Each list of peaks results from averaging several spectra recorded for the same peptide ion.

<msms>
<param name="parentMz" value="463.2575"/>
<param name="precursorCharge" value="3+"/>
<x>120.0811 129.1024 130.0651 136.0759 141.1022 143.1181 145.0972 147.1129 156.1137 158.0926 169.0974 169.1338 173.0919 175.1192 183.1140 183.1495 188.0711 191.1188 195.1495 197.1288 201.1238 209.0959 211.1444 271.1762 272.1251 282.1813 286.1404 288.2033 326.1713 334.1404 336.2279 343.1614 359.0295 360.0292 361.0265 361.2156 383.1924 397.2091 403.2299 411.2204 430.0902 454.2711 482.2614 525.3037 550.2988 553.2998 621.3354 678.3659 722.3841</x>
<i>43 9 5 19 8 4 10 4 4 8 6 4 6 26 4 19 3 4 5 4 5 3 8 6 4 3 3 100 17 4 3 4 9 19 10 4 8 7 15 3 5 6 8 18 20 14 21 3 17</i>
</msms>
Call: APIDGVITAFDLR
Certainty: 99%
Modified residues: none
Elemental formula: C63H102N16O19
From protein: Cation efflux system protein CusB (cusB, P77239)
Residues the ladder does not order: A1-P2, G5-V6
Ion assignments: 175.1192 -> y1, 288.2033 -> y2, 403.2299 -> y3, 550.2988 -> y4, 621.3354 -> y5, 722.3841 -> y6, 169.0974 -> b2, 282.1813 -> b3, 397.2091 -> b4, 553.2998 -> b6, 158.0926 -> y1-NH3, 271.1762 -> y2-NH3, 141.1022 -> a2, 525.3037 -> a6, 145.0972 -> int(TA-CO), 173.0919 -> int(TA), 183.1495 -> int(PI-CO), 211.1444 -> int(PI), 272.1251 -> int(DGV), 286.1404 -> int(IDG), 326.1713 -> int(PID), 334.1404 -> int(AFD), 383.1924 -> int(PIDG), 482.2614 -> int(PIDGV), 120.0811 -> imm(F)

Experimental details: Organism of origin: Escherichia coli. Fragmentation mode: HCD.